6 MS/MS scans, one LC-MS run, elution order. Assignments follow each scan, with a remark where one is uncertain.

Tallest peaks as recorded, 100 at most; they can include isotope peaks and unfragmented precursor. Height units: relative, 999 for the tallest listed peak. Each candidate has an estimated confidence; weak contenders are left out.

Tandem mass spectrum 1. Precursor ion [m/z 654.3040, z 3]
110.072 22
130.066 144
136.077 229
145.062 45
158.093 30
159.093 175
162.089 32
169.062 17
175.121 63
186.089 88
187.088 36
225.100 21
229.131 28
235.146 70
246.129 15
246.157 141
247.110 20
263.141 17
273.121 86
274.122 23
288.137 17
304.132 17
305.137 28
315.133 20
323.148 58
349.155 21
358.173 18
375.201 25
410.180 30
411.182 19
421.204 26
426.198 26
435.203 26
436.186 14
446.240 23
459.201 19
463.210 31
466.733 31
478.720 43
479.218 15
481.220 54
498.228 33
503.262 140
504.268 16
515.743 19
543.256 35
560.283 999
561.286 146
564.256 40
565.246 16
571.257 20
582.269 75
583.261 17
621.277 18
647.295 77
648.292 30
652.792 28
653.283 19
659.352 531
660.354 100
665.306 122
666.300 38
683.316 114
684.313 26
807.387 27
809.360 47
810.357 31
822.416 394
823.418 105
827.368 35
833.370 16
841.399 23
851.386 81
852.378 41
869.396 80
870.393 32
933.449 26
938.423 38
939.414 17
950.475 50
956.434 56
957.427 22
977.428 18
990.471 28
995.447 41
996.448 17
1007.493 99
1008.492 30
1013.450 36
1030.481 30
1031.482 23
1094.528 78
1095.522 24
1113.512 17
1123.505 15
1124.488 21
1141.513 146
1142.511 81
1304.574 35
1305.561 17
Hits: not identified

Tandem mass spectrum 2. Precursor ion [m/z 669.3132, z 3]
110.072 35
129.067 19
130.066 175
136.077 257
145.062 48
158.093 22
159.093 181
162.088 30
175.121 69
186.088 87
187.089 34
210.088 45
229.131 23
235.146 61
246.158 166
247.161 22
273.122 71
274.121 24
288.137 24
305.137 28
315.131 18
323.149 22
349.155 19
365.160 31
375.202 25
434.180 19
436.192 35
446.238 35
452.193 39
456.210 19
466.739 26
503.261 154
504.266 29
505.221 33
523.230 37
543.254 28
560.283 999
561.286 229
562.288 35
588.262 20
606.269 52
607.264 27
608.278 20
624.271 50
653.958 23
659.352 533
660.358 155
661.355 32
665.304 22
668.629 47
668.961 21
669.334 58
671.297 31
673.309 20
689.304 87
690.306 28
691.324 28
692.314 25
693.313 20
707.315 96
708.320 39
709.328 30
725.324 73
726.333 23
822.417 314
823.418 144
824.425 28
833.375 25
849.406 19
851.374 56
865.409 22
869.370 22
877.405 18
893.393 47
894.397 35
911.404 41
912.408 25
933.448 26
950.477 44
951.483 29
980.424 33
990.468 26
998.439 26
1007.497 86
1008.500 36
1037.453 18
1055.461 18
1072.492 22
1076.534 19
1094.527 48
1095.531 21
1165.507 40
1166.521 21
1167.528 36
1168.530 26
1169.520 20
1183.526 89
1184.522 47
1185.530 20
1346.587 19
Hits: no peptide assigned

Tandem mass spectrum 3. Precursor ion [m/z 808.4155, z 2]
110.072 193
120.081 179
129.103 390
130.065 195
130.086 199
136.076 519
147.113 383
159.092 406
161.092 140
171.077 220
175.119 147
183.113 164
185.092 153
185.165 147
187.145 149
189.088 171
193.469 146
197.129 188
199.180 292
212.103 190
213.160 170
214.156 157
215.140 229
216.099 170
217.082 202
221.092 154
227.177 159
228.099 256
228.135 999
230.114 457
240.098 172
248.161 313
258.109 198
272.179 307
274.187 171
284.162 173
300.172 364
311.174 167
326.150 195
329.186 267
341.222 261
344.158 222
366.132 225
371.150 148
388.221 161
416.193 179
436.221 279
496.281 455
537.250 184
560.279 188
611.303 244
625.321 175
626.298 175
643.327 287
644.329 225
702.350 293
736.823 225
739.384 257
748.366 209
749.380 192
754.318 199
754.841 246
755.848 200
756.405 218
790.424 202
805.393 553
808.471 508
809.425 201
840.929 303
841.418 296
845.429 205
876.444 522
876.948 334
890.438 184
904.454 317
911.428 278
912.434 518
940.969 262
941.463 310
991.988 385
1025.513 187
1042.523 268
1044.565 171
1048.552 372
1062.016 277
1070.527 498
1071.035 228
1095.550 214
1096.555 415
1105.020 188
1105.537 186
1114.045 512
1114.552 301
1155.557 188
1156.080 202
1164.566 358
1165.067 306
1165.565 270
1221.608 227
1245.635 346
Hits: unknown

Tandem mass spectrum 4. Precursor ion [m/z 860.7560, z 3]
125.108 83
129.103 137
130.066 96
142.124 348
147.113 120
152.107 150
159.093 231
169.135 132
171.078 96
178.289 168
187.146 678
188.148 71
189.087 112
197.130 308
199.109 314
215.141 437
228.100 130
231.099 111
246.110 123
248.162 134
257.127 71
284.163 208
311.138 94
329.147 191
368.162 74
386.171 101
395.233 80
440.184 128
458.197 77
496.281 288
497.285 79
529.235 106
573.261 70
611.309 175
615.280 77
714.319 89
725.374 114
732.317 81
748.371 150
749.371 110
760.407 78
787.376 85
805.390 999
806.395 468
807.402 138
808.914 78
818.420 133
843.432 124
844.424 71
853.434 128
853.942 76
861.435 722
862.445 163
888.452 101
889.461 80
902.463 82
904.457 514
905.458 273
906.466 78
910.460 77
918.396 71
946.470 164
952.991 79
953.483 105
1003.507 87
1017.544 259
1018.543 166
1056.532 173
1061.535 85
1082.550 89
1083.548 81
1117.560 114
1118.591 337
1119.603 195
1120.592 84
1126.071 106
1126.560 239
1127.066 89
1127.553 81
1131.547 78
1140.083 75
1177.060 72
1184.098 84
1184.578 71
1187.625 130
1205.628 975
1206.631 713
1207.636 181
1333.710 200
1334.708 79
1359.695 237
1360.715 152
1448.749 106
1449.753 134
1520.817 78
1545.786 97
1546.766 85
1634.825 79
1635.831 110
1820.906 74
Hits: {"[Acetyl]-QFEGLADKLSFGLEDEPLETATK": "outside chance, 30%"}
Peak labels:
129.10,y1-H2O+
147.11,y1+
171.08,b1+
248.16,y2+
725.37,y13++
888.45,y8+
889.46,y8+ M+1
1003.51,y9+
1131.55,b10+
1205.63,y22++
1448.75,b13+
1449.75,b13+ M+1

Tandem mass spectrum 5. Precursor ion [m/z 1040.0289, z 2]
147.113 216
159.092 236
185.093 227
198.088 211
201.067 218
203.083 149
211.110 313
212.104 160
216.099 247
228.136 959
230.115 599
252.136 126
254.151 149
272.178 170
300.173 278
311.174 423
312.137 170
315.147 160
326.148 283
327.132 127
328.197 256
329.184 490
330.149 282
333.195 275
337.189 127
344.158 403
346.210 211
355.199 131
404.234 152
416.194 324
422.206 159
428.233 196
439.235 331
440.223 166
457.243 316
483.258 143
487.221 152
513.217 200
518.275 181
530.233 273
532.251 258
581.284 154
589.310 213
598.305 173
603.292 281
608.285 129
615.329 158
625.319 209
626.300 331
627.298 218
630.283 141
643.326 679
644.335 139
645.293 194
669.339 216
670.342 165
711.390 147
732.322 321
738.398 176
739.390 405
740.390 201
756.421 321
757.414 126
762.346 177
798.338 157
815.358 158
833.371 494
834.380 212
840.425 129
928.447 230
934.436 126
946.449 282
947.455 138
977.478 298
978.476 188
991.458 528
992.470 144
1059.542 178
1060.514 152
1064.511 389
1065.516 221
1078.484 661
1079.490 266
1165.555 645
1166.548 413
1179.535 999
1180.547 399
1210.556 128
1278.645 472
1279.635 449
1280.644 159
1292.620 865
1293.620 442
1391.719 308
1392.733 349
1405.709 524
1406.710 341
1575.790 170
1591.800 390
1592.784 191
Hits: no peptide assigned

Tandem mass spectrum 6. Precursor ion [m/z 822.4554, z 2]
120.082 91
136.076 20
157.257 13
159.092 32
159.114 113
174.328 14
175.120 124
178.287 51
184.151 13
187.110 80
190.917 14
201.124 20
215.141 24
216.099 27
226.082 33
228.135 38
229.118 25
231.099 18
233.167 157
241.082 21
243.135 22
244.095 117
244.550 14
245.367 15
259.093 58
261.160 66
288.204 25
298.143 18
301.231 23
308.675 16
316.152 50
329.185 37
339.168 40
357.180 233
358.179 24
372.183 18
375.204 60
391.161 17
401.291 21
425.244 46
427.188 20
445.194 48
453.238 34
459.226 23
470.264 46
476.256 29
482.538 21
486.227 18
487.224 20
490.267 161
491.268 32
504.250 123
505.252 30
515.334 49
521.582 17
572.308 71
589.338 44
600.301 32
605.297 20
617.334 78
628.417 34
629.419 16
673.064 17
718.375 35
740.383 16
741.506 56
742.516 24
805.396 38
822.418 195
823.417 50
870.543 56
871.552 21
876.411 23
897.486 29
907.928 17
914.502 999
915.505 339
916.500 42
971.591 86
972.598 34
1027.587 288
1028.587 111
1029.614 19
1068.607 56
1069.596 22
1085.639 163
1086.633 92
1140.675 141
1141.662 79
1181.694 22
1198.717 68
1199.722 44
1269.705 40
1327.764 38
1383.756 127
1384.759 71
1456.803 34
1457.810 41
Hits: {"DISEAALKERIELR isolated at M+1": "uncertain, 50%"}
Peak labels:
175.12,y1+
201.12,a2+
229.12,b2+
288.20,y2+
298.14,b3-H2O+
316.15,b3+
427.19,b4-H2O+
445.19,b4+
1181.69,y10-NH3+
1198.72,y10+
1199.72,y10+ M+1
1327.76,y11+

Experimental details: Enzymatic digestion was performed using trypsin. The mass spectrometer used was Orbitrap Fusion Lumos, with HCD as the fragmentation method.